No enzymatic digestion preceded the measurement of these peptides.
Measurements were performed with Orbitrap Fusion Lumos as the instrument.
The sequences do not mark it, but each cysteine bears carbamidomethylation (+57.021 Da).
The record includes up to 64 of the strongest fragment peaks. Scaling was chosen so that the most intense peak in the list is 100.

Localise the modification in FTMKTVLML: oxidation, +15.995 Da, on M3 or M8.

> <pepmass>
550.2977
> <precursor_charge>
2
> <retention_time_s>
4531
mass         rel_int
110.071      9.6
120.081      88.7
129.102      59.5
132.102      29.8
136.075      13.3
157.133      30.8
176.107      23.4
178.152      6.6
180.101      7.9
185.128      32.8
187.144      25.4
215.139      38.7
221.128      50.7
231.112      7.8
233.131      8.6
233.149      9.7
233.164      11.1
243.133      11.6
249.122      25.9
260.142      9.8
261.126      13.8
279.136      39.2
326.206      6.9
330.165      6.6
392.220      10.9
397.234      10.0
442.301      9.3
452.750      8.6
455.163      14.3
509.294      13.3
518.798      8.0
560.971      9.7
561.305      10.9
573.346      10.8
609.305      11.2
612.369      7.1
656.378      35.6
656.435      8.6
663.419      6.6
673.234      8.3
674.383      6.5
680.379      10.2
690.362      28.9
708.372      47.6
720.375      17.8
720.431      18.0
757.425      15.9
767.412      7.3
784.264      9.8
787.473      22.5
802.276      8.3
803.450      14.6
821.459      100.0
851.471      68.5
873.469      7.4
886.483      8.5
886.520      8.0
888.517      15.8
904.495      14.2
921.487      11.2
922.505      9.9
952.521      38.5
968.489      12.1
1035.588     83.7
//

With the modification on M8 there is a fit to y2 at 279.136, b6 at 708.372 and b7 at 821.459; with it on M3 there is not. The site turns out to be M8: FTMKTVLM(+15.99)L.

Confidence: 0.99
Labelled peaks: 120.081 (immonium F), 132.102 (y1), 215.139 (y2-CH4SO), 221.128 (a2), 231.112 (b2-H2O), 249.122 (b2), 260.142 (internal-MK), 261.126 (y2-H2O), 279.136 (y2), 392.220 (y3), 442.301 (internal-KTVL), 609.305 (b5), 656.435 (y6-CH4SO), 680.379 (a6), 690.362 (b6-H2O), 708.372 (b6), 720.431 (y6), 787.473 (y7-CH4SO), 803.450 (b7-H2O), 821.459 (b7), 851.471 (y7), 888.517 (y8-CH4SO), 904.495 (b8-CH4SO), 952.521 (y8), 968.489 (b8)